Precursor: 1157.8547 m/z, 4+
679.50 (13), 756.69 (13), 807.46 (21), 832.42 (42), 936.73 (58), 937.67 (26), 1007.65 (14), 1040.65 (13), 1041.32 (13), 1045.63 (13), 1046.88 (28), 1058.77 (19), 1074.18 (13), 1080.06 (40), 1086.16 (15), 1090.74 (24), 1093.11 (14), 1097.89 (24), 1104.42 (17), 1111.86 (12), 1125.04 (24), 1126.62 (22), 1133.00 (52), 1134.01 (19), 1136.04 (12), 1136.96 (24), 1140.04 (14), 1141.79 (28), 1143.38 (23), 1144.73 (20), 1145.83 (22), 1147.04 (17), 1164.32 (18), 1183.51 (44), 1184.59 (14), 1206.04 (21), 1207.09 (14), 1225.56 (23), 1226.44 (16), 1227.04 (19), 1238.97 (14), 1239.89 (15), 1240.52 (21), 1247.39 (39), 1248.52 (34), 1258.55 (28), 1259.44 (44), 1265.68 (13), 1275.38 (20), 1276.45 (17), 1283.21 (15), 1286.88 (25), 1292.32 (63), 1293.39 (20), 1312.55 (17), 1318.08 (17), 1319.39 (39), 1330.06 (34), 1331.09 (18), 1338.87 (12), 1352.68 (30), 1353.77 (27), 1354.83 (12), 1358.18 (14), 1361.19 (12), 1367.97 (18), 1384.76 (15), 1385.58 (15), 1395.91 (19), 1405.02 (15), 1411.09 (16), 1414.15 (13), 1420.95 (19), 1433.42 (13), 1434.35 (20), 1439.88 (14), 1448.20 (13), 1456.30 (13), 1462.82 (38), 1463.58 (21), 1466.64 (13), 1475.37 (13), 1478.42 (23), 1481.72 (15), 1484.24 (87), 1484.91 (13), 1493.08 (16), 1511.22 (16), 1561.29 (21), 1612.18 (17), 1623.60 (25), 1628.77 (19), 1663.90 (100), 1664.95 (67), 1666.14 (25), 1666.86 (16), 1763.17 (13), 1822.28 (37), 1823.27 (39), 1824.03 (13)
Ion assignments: 679.50 [y5] | 807.46 [y6] | 1007.65 [y8] | 1265.68 [y10] | 1352.68 [y11] | 1663.90 [y14] | 1183.51 [y21++] | 1247.39 [y22++] | 936.73 [y24+++] | 1292.32 [y35+++] | 1330.06 [y36+++] | 1239.89 [b12] | 1338.87 [b13] | 1822.28 [b18] | 1133.00 [b21++] | 1462.82 [b40+++] | 1353.77 [y11 isotope] | 1664.95 [y14 isotope] | 1823.27 [b18 isotope]
Peptide candidates:
1. VVDSLQLTGTKPVATPVDWKKGESVMVVPTLSEEEAKQC[+57.0215]FPK, 99%
Mods: carbamidomethylation on C39 | Monoisotopic mass: 4627.3918 Da | Bonds covered: 14 of 41 | From protein: Peroxiredoxin-6 (Prdx6, O08709) | Protein positions: 163-204 | Taxon: Mus musculus

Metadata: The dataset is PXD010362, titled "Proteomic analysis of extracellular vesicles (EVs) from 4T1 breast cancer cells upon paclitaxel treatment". The sample originates from Mus musculus. Sample conditions: strain: 4T1; material: extracellular vesicles; treatment: paclitaxel; time: 72 h; medium: EV-depleted medium with 5% FBS. Note that the instrument was LTQ Orbitrap Elite. Expect fragment mass errors of up to 0.5 m/z.